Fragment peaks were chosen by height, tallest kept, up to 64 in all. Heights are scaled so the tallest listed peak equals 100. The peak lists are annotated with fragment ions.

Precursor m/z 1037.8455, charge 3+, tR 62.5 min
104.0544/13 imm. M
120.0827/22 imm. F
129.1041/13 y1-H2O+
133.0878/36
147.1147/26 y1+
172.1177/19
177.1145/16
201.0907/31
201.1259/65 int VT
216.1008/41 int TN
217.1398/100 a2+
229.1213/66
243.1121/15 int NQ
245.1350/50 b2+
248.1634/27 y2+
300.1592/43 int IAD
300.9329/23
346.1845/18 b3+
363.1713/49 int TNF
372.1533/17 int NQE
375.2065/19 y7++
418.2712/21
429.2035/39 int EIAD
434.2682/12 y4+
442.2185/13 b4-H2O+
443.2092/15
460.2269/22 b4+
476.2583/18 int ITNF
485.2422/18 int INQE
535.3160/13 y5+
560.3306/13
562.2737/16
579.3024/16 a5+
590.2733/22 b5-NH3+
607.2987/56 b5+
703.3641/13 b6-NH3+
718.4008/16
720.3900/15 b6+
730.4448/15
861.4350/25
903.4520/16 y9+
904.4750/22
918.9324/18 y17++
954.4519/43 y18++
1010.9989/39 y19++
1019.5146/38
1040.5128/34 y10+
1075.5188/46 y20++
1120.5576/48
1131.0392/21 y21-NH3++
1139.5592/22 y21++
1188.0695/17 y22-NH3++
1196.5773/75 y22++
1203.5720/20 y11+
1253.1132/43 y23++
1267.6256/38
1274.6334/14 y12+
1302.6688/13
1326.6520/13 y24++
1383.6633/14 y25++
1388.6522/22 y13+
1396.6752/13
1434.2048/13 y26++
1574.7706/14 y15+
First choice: MITNFINQEIADFSVNAYHN(-nh3)GDVTSVTK
Reliability: 0.70
Not ruled out: none in contention

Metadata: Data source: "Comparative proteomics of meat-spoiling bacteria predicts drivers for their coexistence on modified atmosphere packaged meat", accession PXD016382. The sample: material: bacterial cells; medium: meat simulation medium; time: exponential growth phase. Proteolysis: trypsin. The measurements used Q Exactive HF-X as the mass spectrometer and HCD for fragmentation.